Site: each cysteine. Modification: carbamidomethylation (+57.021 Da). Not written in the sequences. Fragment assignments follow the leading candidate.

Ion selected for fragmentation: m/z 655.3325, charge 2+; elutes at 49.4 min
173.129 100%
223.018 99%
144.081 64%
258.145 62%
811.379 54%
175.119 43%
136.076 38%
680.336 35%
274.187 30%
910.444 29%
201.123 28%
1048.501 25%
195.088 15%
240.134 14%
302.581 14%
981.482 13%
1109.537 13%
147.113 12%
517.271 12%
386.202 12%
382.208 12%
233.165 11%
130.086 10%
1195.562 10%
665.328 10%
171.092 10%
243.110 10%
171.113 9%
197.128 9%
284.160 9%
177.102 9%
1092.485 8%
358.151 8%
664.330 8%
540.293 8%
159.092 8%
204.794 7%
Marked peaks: 147.113 -> y1 +K; 517.271 -> y4 +NQQ; 680.336 -> y5 +Y; 811.379 -> y6 +M; 910.444 -> y7 +V; 981.482 -> y8 +A; 1109.537 -> y10 +GA; 201.123 -> b2 +SL; 258.145 -> b3 +G; 130.086 -> y1-NH3; 386.202 -> y3-NH3; 240.134 -> b3-H2O; 382.208 -> b5-H2O; 173.129 -> a2; 171.113 -> int. LG; 243.110 -> int. NQ; 136.076 -> Y immonium
Best hit: SLGAAVMYNQQK (prob. 99%)
PTMs: none
Formula: C56H92N16O18S
Precursor error: +0.6 ppm
Backbone bonds with an ion: 8 of 11
Species: Cajanus cajan
Precursor neutral mass: 1308.650 Da
Order not shown by the fragments: S1-L2, N9-Q11

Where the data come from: Derived from Cajanus cajan. Conditions of this sample: material: leaf. Proteins were subjected to digestion with trypsin. Spectra were acquired on Q Exactive HF.